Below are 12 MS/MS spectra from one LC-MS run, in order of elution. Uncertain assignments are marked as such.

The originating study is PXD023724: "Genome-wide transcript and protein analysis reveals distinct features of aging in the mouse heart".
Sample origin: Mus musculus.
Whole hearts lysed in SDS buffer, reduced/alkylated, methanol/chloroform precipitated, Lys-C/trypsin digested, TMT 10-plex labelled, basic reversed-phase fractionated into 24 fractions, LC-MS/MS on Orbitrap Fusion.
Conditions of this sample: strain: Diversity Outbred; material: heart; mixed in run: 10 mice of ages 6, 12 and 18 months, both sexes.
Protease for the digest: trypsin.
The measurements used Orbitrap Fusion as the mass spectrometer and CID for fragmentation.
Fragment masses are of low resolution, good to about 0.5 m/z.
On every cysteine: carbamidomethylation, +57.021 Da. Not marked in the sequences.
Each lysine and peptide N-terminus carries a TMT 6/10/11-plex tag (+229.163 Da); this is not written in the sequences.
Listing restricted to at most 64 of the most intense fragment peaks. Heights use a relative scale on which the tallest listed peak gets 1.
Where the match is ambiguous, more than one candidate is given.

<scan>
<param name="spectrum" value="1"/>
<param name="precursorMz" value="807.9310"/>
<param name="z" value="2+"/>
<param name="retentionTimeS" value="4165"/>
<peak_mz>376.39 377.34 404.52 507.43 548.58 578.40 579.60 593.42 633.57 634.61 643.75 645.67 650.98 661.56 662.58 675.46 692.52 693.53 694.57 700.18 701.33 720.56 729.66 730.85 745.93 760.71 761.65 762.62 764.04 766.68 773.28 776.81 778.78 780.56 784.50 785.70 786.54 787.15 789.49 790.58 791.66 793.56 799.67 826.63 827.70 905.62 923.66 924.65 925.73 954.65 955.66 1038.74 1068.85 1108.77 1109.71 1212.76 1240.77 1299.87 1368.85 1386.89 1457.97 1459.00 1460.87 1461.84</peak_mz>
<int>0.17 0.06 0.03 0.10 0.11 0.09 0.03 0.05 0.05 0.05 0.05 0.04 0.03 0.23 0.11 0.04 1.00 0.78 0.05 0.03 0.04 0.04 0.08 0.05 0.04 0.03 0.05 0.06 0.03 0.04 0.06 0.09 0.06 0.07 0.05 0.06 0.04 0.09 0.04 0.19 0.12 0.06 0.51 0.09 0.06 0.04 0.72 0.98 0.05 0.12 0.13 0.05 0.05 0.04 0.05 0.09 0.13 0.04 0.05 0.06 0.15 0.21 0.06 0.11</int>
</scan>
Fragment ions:
y4: 692.52
b7: 923.66
b5: 661.56
b6-H2O: 790.58
y1 or a2: 376.39
b6-H2O iso1: 791.66
y6: 954.65
b5 iso1: 662.58
b4: 548.58
y2: 507.43
y3: 578.40
a6: 780.56
a5: 633.57
b7-H2O: 905.62
y5-H2O: 789.49
y4-NH3: 675.46
b9: 1108.77
Leading candidate: SSGSLFN[+0.9840]NAMK 99%
Mods: deamidation on N7
Mass error: -0.9 ppm
Matched intensity: 39%
Bond coverage: 5 of 10
Neutral mass: 1613.847 Da

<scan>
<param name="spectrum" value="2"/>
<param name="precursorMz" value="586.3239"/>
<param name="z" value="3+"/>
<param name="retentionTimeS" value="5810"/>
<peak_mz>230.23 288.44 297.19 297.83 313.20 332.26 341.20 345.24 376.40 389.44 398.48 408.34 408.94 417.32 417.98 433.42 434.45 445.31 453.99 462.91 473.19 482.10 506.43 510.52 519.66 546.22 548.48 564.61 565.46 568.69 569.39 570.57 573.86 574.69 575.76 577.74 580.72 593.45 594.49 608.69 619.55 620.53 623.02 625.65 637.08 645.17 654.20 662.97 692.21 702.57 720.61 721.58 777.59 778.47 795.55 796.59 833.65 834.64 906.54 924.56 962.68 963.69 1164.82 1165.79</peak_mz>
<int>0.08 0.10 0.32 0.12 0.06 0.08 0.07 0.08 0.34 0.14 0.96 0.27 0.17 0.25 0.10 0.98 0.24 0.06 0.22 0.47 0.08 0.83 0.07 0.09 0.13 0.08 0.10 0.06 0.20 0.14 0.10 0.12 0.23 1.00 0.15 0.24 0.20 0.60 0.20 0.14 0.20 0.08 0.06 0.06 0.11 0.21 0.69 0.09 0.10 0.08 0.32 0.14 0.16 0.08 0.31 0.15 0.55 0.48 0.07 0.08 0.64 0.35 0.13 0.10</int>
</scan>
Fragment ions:
y2: 433.42
y5²⁺: 398.48
b6²⁺: 482.10
b9-H2O²⁺: 654.20
b6: 962.68
y3: 593.45
b5: 833.65
y6²⁺: 462.91
b6 iso1: 963.69
y1: 376.40
y3²⁺: 297.19
b4: 720.61
y5: 795.55
b5-H2O²⁺: 408.34
b5²⁺: 417.32
y2 iso1: 434.45
y6-H2O²⁺: 453.99
y3 iso1: 594.49
p-H2O³⁺: 580.72
b3: 619.55
y5 iso1: 796.59
y5-H2O²⁺: 389.44
b4 iso1: 721.58
b8: 1164.82
y7²⁺: 519.66
b8 iso1: 1165.79
y7-H2O²⁺: 510.52
b9²⁺: 662.97
y6: 924.56
b3 iso1: 620.53
b4-H2O: 702.57
b2: 506.43
y6-H2O: 906.54
Leading candidate: YILTLEN[+0.9840]SCGK 90%
Mods: deamidation on N7
Mass error: +0.9 ppm
Matched intensity: 68%
Bond coverage: 8 of 10
Taxon: Mus musculus
Neutral mass: 1755.950 Da

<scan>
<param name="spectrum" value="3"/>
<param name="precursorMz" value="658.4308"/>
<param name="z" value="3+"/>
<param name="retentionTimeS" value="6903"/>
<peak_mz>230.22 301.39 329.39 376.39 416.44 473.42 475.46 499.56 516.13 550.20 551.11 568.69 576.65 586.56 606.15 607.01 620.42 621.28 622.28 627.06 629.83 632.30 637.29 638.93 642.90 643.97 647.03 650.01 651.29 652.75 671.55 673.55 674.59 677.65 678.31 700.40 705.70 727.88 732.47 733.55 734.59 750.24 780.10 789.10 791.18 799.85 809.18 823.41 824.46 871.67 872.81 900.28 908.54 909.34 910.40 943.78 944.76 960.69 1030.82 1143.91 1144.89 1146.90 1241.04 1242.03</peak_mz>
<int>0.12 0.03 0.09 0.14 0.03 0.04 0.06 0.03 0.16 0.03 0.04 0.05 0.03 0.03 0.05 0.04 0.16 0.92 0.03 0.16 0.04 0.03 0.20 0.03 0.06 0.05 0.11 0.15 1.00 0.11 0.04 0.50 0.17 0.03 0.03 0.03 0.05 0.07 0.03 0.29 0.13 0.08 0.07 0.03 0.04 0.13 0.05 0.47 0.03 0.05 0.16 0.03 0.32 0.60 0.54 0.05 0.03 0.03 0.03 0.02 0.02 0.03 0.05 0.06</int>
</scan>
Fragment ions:
b8²⁺: 651.29
y7²⁺: 621.28
y4: 673.55
y11²⁺: 823.41
b5: 733.55
y4 iso1: 674.59
y5²⁺: 516.13
b4: 620.42
y1: 376.39
b11²⁺: 799.85
b5 iso1: 734.59
p-H2O³⁺: 652.75
b1: 329.39
b10²⁺: 750.24
y2: 475.46
y7: 1241.04
b7: 943.78
b3: 473.42
a1: 301.39
b2: 416.44
b7 iso1: 944.76
y8²⁺: 677.65
y5: 1030.82
y6: 1143.91
Leading candidate: VSGFIPLKPTVK 99%
Mods: only the fixed ones
Mass error: +0.6 ppm
Matched intensity: 57%
Bond coverage: 10 of 11
Neutral mass: 1972.271 Da

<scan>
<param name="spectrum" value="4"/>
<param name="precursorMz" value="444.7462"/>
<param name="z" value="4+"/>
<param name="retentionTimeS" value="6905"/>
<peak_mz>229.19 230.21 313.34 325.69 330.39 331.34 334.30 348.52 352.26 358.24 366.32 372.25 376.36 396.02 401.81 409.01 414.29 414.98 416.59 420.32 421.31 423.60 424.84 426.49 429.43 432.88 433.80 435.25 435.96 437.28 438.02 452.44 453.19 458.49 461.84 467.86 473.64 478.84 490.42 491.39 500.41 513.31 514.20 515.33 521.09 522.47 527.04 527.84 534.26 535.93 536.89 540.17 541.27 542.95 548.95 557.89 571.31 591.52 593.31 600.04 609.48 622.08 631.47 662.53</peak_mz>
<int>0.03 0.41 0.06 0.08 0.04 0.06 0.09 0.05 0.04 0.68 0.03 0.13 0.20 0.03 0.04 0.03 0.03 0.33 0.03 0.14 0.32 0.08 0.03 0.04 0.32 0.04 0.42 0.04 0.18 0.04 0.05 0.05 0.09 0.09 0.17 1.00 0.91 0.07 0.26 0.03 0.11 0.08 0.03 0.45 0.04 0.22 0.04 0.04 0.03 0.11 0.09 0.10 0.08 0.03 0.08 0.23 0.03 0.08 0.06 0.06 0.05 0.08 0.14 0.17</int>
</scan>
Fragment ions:
y1-H2O: 358.24
b3: 515.33
y5²⁺: 429.43
y2: 490.42
y8²⁺: 557.89
y7²⁺: 522.47
y1: 376.36
b4: 662.53
y9²⁺: 631.47
y3: 591.52
b1: 331.34
y2 iso1: 491.39
Leading candidate: TLAFASVDLTNK with a calcium ion in place of two protons (+37.947 Da) (unlocalised) 90%
Taxon: Mus musculus
Neutral mass: 1774.956 Da

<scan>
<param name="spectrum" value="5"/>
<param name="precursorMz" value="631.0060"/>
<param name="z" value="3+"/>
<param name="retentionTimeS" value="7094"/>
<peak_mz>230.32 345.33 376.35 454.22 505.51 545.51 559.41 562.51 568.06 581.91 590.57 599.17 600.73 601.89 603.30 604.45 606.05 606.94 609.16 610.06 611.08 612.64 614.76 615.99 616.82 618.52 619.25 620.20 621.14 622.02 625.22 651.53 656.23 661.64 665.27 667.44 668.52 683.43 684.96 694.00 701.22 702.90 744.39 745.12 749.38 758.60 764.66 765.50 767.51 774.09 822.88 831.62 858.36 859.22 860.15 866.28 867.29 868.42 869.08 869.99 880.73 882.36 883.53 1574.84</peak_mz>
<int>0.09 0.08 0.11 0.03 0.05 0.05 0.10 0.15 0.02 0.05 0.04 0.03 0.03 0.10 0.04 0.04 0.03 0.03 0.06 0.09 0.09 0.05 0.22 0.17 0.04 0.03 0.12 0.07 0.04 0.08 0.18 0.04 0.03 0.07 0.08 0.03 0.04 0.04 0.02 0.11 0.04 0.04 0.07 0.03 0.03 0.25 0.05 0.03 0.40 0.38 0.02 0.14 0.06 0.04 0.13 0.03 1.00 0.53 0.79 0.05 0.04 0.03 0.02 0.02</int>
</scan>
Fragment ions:
b4: 767.51
y11²⁺: 774.09
b11²⁺: 758.60
p-H2O³⁺: 625.22
y1: 376.35
y10²⁺: 694.00
b1: 345.33
y9²⁺: 612.64
b2: 505.51
b3: 668.52
y4: 683.43
b5: 880.73
Leading candidate: DCYVLSQLVGEK + a sodium ion in place of a proton (+21.982 Da) (site open) 60%
Neutral mass: 1889.996 Da

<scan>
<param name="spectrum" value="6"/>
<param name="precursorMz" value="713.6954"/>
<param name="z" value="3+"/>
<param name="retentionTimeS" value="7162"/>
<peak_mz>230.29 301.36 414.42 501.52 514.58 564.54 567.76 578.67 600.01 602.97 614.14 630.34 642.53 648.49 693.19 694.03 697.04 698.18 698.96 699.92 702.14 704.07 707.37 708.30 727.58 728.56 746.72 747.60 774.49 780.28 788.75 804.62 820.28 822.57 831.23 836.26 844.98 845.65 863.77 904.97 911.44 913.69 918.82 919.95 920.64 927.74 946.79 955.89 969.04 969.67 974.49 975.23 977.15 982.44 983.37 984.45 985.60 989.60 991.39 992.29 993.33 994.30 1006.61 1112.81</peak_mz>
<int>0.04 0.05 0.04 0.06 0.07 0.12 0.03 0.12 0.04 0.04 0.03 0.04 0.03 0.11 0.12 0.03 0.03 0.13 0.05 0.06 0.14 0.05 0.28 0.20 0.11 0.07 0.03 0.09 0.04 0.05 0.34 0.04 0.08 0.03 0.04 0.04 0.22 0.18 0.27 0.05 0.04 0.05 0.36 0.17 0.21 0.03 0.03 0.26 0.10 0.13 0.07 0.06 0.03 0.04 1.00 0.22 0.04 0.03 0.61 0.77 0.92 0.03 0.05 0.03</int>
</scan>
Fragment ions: none made
Leading candidate: unassigned
Neutral mass: 2138.064 Da

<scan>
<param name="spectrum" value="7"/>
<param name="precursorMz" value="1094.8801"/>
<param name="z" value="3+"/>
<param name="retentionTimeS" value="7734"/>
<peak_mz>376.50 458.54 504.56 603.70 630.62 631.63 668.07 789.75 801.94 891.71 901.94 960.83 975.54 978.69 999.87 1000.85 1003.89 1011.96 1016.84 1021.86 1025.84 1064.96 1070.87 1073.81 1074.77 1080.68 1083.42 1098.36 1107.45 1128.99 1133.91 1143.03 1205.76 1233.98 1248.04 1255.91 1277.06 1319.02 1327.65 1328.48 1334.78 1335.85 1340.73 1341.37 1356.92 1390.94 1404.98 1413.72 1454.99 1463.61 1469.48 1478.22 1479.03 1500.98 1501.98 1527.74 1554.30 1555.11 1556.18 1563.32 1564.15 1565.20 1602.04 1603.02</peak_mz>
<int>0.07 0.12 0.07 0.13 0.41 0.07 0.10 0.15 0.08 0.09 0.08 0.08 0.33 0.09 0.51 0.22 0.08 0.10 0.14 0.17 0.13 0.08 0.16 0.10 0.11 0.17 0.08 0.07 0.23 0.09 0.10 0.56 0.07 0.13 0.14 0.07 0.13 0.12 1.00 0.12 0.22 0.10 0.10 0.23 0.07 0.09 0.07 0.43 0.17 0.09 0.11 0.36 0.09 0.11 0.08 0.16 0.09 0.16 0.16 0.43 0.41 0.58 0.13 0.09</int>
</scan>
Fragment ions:
y22²⁺: 1327.65
y7: 999.87
b4: 630.62
b18²⁺: 1107.45
y7 iso1: 1000.85
y10: 1334.78
y8: 1070.87
y5: 789.75
b21²⁺: 1248.04
b17-H2O²⁺: 1016.84
y9: 1233.98
b17²⁺: 1025.84
y21²⁺: 1277.06
y3: 603.70
b2: 458.54
y10²⁺: 668.07
b19-H2O²⁺: 1133.91
b23²⁺: 1340.73
b8-H2O: 1073.81
y10 iso1: 1335.85
b7: 978.69
b6: 891.71
b7-H2O: 960.83
y2: 504.56
b9: 1205.76
b10: 1356.92
b4 iso1: 631.63
y1: 376.50
b18-H2O²⁺: 1098.36
Leading candidate: VEGDTCSLNEFSITGSTYAPIGEVQK + a sodium ion in place of a proton (+21.982 Da) (site open) 90%
Taxon: Mus musculus
Neutral mass: 3281.618 Da

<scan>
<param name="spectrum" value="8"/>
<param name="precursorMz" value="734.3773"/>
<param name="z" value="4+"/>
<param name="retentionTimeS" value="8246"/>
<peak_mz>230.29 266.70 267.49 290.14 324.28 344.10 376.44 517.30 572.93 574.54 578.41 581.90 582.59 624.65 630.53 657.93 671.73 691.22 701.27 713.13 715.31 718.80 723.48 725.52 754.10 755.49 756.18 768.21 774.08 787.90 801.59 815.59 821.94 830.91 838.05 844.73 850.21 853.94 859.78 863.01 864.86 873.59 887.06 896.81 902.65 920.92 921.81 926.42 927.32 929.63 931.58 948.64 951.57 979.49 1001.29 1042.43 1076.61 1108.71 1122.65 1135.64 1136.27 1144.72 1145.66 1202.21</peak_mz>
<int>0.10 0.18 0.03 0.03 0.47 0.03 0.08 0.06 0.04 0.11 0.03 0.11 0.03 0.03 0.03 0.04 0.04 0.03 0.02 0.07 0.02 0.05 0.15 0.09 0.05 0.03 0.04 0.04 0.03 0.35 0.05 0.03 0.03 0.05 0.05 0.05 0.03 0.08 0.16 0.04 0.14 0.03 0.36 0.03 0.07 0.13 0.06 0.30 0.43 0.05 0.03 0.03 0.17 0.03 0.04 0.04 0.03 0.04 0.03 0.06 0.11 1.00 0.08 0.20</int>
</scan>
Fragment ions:
b18²⁺: 1144.72
y3²⁺: 324.28
b13²⁺: 887.06
y18³⁺: 787.90
b19²⁺: 1202.21
y2²⁺: 266.70
b14²⁺: 951.57
y14-H2O²⁺: 920.92
y8²⁺: 581.90
b3: 574.54
y1: 376.44
b5: 801.59
y13²⁺: 873.59
b6: 948.64
b7: 1076.61
Leading candidate: NTEINFQLGIEFDEVTADDRK plus a sodium ion in place of a proton (+21.982 Da), site not determined 90%
Taxon: Mus musculus
Neutral mass: 2933.480 Da

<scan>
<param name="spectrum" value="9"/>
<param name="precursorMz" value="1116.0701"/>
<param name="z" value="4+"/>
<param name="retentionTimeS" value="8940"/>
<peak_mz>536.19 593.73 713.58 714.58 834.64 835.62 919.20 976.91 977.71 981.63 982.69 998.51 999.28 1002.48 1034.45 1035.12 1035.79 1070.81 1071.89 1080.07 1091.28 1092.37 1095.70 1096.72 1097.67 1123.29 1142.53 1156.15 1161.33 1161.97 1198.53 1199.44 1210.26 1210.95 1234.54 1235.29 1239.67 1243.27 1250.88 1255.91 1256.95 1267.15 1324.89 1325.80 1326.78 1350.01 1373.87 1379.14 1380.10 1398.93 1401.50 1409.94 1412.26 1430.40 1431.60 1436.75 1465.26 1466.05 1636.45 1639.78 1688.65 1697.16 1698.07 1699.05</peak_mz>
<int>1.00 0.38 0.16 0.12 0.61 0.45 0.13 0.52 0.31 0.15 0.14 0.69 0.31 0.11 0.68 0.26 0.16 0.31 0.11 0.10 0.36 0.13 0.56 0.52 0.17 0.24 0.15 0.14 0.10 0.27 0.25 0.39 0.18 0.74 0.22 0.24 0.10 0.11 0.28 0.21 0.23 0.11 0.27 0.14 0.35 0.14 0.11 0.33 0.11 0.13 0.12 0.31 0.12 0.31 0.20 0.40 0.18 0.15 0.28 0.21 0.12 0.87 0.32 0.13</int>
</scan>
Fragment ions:
y8²⁺: 536.19
b5: 834.64
b7: 1095.70
y9²⁺: 593.73
y18²⁺: 1091.28
y8: 1070.81
y20²⁺: 1198.53
y29³⁺: 1123.29
b20²⁺: 1234.54
y21²⁺: 1255.91
y31³⁺: 1210.26
y7: 713.58
b6: 981.63
y8 iso1: 1071.89
Leading candidate: VYNLDFNPPQVQGIDDITGEPLVQQEDDKPEAVAAR with a sodium ion in place of a proton (+21.982 Da) (unlocalised) 40%
Neutral mass: 4460.251 Da

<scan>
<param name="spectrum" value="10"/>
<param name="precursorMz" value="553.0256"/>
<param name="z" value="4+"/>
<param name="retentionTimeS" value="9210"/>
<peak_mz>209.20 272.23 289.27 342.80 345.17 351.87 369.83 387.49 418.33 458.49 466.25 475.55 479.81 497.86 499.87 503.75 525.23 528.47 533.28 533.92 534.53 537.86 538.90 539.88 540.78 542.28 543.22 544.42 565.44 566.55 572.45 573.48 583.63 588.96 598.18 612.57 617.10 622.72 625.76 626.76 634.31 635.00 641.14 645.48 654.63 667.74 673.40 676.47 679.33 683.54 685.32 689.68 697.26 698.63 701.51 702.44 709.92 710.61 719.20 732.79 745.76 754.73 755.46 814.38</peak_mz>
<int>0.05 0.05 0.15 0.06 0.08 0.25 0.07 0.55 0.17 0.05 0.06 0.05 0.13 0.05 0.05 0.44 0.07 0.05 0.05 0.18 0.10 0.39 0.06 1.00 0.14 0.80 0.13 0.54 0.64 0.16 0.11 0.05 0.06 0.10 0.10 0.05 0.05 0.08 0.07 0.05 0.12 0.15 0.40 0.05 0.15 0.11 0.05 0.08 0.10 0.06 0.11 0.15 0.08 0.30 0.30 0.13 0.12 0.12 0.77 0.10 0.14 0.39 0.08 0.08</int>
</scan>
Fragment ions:
b10²⁺: 719.20
y4: 565.44
y6²⁺: 387.49
a3: 544.42
y12³⁺: 503.75
b11²⁺: 754.73
y11²⁺: 698.63
b4: 701.51
y3: 418.33
y4 iso1: 566.55
y2: 289.27
y5: 702.44
b10-H2O²⁺: 709.92
y10²⁺: 634.31
b3: 572.45
b1: 345.17
b4-H2O: 683.54
b2: 458.49
b3 iso1: 573.48
y2-NH3: 272.23
Leading candidate: DLNELQTLIEAHFENR with a calcium ion in place of two protons (+37.947 Da) (unlocalised) 90%
Taxon: Mus musculus
Neutral mass: 2208.073 Da

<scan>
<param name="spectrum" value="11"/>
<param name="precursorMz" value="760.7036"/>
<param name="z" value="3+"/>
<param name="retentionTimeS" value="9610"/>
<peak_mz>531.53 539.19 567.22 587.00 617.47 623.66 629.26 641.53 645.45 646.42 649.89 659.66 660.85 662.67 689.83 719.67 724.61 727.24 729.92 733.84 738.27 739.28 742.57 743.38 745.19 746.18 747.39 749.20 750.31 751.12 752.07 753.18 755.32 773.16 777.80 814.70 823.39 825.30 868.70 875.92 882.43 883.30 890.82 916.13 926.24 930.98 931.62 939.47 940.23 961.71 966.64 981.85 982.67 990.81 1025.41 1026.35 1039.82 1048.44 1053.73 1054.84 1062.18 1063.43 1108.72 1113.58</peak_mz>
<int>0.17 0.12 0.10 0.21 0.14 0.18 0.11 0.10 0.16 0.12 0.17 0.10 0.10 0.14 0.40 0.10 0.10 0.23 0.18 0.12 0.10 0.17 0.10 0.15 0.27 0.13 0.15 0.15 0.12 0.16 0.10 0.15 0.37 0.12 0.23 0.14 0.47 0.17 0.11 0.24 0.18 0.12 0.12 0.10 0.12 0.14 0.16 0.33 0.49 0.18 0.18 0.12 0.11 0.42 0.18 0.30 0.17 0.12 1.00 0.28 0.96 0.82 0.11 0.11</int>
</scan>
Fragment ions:
b16²⁺: 1053.73
y15²⁺: 940.23
y16²⁺: 990.81
b14²⁺: 939.47
b11²⁺: 777.80
b8²⁺: 587.00
y8: 961.71
b3: 531.53
b4: 645.45
y7: 814.70
y9: 1108.72
Leading candidate: ATENDIYNFFSPLNPMR with a sodium ion in place of a proton (+21.982 Da) (unlocalised) 75%
Neutral mass: 2279.089 Da

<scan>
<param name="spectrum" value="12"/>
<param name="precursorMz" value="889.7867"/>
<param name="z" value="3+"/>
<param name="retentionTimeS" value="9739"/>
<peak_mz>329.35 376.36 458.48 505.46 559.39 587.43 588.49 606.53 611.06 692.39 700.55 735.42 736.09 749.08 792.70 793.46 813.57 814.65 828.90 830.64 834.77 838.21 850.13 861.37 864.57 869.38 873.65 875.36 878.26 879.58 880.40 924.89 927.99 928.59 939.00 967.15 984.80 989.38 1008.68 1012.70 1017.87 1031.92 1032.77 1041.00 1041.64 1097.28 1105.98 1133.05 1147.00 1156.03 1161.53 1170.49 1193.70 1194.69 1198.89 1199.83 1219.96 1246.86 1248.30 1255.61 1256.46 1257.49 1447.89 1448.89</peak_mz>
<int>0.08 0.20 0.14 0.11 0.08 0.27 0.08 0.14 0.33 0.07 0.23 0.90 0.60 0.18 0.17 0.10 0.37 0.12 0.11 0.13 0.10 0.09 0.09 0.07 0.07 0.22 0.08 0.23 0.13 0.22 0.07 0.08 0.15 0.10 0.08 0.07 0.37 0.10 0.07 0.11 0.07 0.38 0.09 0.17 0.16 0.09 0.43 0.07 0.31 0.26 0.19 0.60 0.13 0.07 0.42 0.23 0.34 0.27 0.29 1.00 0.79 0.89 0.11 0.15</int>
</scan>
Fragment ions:
y4: 735.42
y18²⁺: 1170.49
y17²⁺: 1105.98
b16²⁺: 1031.92
y15²⁺: 984.80
b5: 813.57
b9²⁺: 611.06
b18²⁺: 1147.00
b3: 587.43
b4: 700.55
y6: 879.58
y1: 376.36
b11²⁺: 749.08
y16²⁺: 1041.00
y14²⁺: 927.99
b2: 458.48
y3: 606.53
b12²⁺: 830.64
b5 iso1: 814.65
b7: 1012.70
y2: 505.46
y10: 1447.89
a3: 559.39
b1: 329.35
b3 iso1: 588.49
y7: 1008.68
b15²⁺: 967.15
y6 iso1: 880.40
b10²⁺: 692.39
Leading candidate: VEEILAQADYLYESGETEK, carrying a sodium ion in place of a proton (+21.982 Da) at an undetermined site 90%
Taxon: Mus musculus
Neutral mass: 2666.338 Da